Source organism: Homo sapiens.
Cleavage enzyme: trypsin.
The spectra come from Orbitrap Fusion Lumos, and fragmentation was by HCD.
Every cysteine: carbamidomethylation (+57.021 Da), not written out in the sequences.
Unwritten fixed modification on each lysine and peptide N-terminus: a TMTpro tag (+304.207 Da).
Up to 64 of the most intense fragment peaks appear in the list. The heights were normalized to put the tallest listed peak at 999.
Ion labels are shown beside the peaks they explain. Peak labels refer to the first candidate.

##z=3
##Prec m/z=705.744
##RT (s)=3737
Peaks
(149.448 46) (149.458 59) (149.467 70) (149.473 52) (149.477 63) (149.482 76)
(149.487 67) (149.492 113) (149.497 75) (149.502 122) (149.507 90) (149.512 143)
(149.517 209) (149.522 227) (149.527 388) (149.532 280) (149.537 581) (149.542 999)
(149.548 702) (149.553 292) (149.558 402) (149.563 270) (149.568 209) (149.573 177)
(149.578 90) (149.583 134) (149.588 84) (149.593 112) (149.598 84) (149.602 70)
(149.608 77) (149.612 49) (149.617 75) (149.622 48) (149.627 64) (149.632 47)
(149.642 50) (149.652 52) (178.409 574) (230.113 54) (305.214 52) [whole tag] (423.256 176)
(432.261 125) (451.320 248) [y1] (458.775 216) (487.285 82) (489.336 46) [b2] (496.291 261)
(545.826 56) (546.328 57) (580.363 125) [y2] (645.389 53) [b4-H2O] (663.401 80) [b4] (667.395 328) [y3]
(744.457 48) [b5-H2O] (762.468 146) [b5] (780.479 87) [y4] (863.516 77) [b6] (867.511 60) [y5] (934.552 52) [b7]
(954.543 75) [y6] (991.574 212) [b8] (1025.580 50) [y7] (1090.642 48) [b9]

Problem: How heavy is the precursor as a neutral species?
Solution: Result 2114.210 Da; calc: (m/z − 1.00728) × 3.

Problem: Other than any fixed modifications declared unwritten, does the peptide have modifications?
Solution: No reportable modification.

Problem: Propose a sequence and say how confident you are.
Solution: IASSVTAGVASSLSEK (prob. 99%)

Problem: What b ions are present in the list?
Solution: b2, b4, b5, b6, b7, b8 and b9.

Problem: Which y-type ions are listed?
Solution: y1, y2, y3, y4, y5, y6 and y7.

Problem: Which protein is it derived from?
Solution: Protein NEDD1 (NEDD1, Q8NHV4), residues 555 to 570.

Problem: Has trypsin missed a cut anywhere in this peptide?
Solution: None present.